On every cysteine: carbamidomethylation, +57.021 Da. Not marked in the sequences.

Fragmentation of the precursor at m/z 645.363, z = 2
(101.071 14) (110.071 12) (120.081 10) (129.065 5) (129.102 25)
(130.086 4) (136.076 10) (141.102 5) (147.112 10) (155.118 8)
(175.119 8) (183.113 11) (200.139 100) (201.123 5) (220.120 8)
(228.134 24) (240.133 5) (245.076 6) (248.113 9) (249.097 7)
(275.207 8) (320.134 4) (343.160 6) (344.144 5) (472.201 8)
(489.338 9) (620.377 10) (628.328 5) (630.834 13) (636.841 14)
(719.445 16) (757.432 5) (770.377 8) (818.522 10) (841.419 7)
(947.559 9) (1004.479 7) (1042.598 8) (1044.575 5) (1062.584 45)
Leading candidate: NIDEVVMTLKK
Estimated probability: 0.99
Mods: none
Share of listed intensity explained: 65%
Cleavages seen: 8 of 10
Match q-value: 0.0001
Protein match: Coatomer subunit beta (AXG93_369s1130, A0A176VSJ2)
Protein positions: 348-358
Taxon: Marchantia polymorpha
Residues the ladder does not order: N1-I2, T8-L9
Peak labels:
y1-H2O: 129.102
y1-NH3: 130.086
y1: 147.112
a2: 200.139
b2: 228.134
internal DE: 245.076
y2: 275.207
b3: 343.160
internal DEV: 344.144
b4: 472.201
y4: 489.338
y5: 620.377
prec-NH3++: 636.841
y6: 719.445
y7: 818.522
y8: 947.559
y9-H2O: 1044.575
y9: 1062.584

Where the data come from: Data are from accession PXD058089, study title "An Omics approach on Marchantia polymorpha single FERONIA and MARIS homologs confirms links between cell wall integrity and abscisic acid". The specimen is from Marchantia polymorpha. Experimental condition: run type: fraction series; material: thallus with rhizoids; pooled conditions: Tak-1, Tak-2, Mpfer-1, Mpmri-1; extract: strong cation exchange fractionation; fraction: SCX fraction 8. Digestion protease: trypsin. Setup: Q Exactive Plus, HCD.